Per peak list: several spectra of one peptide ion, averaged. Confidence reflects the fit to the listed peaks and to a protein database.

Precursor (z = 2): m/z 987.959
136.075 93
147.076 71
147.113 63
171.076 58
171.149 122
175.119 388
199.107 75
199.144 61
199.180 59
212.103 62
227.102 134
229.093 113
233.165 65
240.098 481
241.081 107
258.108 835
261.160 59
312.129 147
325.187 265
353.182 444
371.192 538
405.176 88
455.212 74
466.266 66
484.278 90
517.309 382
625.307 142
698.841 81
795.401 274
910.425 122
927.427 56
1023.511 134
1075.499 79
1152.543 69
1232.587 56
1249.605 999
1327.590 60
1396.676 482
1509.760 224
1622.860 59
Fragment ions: 147.11 y1; 927.43 y8; 199.14 b2; 910.43 y8-NH3; 171.15 a2
Plausible peptides:
- VVSTDFNGEVC[+57.0215]TSVFDAK, 0.60

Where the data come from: The sample originates from Escherichia coli. For these spectra the fragmentation method was HCD.